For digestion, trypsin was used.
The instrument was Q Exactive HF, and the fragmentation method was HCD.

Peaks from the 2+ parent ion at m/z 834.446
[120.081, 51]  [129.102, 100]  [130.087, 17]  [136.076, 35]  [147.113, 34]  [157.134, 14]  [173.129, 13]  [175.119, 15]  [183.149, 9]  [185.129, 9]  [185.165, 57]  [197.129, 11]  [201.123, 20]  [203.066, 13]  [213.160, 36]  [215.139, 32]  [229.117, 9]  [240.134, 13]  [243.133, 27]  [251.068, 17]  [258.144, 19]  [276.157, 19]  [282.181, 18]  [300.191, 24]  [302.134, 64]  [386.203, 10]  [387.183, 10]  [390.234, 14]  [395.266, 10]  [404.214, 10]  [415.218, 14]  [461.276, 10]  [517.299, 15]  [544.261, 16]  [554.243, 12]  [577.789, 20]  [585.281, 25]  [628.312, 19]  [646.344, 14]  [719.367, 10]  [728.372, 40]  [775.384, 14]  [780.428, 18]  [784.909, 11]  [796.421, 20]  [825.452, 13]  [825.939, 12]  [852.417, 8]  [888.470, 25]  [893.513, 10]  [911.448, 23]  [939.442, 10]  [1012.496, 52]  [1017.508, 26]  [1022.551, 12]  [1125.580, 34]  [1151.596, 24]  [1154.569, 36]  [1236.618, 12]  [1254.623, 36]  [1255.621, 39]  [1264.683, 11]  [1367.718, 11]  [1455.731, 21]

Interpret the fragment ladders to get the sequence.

The precursor is at m/z 834.446, its charge is 2+, and its neutral mass is 1666.877 Da.

y series from the C-terminal end, starting value H2O + H+ (19.018):
y1 147.113: +128.095 = K
y2 276.157: +129.044 = E
y3 404.214: +128.057 = Q
y4 517.299: +113.085 = L/I
y5 646.344: +129.045 = E
y6 775.384: +129.040 = E
y7 888.470: +113.086 = L/I
y8 1017.508: +129.038 = E
y9 1154.569: +137.061 = H
y10 1255.621: +101.052 = T
y12 1455.731: +200.110 = a gap that may be L/I + S, or T + V (this step gives no order)
From the end of the y ladder to the whole peptide (MH+): 212.15 = a gap that may be L/I + V (this step gives no order)

In the b series, reading runs from the N-terminus and begins at a proton (1.007):
b2 213.160: +212.153 = a gap that may be L/I + V (this step gives no order)
b3 300.191: +87.031 = S
b 780.428: +480.237 = residues not identified by this step
b 893.513: +113.085 = L/I
b 1022.551: +129.038 = E
b 1151.596: +129.045 = E
b 1264.683: +113.087 = L/I
Gap between the last b ion and the whole peptide (MH+, less water): 385.19 = residues not identified by this step

Across the two ladders, b 300.191 to the complement of y 1255.621: 113.08 = L/I

These singly charged ions give only part of the sequence: [212.153 Da]SLTHELEELQEK. L is written for L/I.

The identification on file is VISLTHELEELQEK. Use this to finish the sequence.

- VI: calculated 212.152, observed 212.153
Its calculated mass is 1666.878 Da, and the precursor gives 1666.877.

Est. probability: 0.99
Identified fragments: [(129.102, "y1-H2O"), (185.165, "a2"), (728.372, "y12++"), (1255.621, "y10"), (213.160, "b2"), (1154.569, "y9"), (147.113, "y1"), (215.139, "int. LT"), (243.133, "int. EL"), (1017.508, "y8"), (888.470, "y7"), (300.191, "b3"), (1151.596, "b10"), (1455.731, "y12"), (577.789, "y9++"), (201.123, "int. IS"), (628.312, "y10++"), (276.157, "y2"), (258.144, "y2-H2O"), (282.181, "b3-H2O"), (780.428, "b7"), (130.087, "y1-NH3"), (517.299, "y4"), (775.384, "y6"), (646.344, "y5"), (825.452, "parent-H2O++"), (173.129, "int. IS-CO"), (1022.551, "b9"), (825.939, "parent-NH3++"), (1264.683, "b11"), (784.909, "y13++"), (197.129, "int. LT-H2O"), (893.513, "b8"), (404.214, "y3"), (387.183, "y3-NH3"), (719.367, "y12-H2O++"), (386.203, "y3-H2O"), (395.266, "b4-H2O")]